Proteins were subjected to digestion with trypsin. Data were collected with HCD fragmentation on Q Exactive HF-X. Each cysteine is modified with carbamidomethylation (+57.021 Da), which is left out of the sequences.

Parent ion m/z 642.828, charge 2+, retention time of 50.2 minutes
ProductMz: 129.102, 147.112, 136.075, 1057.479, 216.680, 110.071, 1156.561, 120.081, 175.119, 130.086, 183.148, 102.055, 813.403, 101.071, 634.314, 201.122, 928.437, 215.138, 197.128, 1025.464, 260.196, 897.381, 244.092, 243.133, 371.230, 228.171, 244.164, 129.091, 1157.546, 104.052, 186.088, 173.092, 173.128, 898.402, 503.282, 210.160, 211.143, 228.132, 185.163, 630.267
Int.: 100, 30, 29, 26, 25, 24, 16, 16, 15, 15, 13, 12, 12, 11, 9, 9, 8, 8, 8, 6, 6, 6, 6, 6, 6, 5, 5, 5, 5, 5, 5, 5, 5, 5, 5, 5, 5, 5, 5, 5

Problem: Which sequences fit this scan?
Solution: KVEDFYDQIK
ID confidence: 99%

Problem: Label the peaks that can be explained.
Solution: 129.102 is y1-H2O | 147.112 is y1 | 136.075 is Y immonium | 1057.479 is y8 | 1156.561 is y9 | 120.081 is F immonium | 130.086 is y1-NH3 | 102.055 is E immonium | 813.403 is y6 | 101.071 is Q immonium | 634.314 is p-NH3++ | 928.437 is y7 | 1025.464 is b8 | 260.196 is y2 | 244.092 is int(DQ) | 371.230 is y3-NH3 | 228.171 is b2 | 503.282 is y4 | 210.160 is b2-H2O | 211.143 is b2-NH3

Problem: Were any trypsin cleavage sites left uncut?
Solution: 1, namely after K1.